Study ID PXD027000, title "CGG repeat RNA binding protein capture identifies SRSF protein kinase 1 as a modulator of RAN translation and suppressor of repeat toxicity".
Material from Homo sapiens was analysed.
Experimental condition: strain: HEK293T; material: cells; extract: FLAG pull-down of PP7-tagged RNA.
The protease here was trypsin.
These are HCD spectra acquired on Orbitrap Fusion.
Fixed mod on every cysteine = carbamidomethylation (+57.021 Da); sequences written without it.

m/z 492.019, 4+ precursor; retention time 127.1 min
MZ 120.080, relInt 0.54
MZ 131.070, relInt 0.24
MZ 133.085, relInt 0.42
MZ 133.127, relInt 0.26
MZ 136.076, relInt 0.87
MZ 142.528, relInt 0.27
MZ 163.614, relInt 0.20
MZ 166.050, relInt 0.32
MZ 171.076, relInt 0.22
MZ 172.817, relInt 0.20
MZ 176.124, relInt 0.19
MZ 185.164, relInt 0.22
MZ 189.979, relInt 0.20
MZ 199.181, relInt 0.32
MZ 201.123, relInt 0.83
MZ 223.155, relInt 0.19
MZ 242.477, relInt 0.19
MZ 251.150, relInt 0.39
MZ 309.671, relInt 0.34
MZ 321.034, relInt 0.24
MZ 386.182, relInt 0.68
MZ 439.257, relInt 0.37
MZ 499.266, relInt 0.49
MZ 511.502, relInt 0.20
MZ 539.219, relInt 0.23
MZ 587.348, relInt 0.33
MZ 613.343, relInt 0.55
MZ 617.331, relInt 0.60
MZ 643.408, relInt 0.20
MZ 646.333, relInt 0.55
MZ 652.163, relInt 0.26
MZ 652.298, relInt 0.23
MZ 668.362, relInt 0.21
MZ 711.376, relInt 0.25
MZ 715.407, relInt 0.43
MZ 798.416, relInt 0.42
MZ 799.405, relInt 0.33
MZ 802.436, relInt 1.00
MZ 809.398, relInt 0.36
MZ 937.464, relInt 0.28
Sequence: TFHIFYQLLSGAGEHLK(+4.03)
Confidence in the match: 0.99
Modifications: a SILAC label on K17; Chemical formula: C93H133[2H]4N23O24; Theoretical neutral mass: 1964.0458 Da; Protein: Myosin-10 (MYH10, P35580); Position in protein: 280-296; Taxon: Homo sapiens; Order not shown by the fragments: T1-H3, G11-A12, G13-K17
Identified fragments: {"120.08": "imm F", "133.13": "y1-H2O", "136.08": "imm Y", "201.12": "LS internal", "223.16": "HI-CO internal", "251.15": "HI internal", "386.18": "b3", "499.27": "b4", "587.35": "y5", "646.33": "b5", "715.41": "y7", "802.44": "y8", "809.40": "b6", "937.46": "b7"}